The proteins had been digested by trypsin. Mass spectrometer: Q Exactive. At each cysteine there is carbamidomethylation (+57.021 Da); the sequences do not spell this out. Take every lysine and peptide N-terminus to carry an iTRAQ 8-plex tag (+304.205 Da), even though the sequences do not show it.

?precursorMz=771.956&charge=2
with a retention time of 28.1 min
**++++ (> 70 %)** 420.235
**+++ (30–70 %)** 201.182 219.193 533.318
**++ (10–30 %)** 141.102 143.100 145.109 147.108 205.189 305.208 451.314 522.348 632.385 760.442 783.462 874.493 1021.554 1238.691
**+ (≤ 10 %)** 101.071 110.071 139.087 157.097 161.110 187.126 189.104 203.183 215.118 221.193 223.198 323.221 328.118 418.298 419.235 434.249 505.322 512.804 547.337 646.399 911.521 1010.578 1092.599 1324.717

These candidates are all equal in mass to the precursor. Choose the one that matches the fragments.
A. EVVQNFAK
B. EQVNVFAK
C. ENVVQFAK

Best fit: A

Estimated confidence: 99%
Peak identities: 451.314 y1+, 522.348 y2+, 783.462 y4+, 911.521 y5+, 1010.578 y6+, 434.249 b1+, 533.318 b2+, 632.385 b3+, 760.442 b4+, 874.493 b5+, 1021.554 b6+, 1092.599 b7+, 505.322 a2+, 101.071 Imm-Q, 305.208 intact tag